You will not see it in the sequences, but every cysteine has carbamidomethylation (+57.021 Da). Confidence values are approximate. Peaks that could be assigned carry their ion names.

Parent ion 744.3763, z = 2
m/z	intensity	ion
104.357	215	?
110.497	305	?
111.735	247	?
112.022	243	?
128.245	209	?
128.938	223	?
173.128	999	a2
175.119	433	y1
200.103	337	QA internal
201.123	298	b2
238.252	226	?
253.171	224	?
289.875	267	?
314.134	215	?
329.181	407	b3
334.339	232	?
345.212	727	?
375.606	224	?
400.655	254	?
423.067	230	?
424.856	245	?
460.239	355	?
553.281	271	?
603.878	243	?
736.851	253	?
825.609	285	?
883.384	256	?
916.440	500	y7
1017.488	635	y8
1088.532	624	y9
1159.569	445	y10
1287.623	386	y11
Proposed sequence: SIQAATEENQQLR
Assignment confidence: high, 99%
Molecular formula: C60H102N20O24 | Theoretical neutral mass: 1486.7376 Da | Precursor error: +0.3 ppm | Intensity explained: 46% | Cleavages seen: 6 of 12 | From protein: Si:ch211-220f16.2 (A0A671XRT6) | Position in protein: 883-895 | Order not fixed by the main ion series: S1-I2, E7-L12

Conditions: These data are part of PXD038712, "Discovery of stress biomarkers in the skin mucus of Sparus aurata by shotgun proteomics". This sample is of Sparus aurata origin. Recorded for this sample: material: skin mucus; treatment: hypoxia. The proteins underwent trypsin digestion. The instrument used was Q Exactive.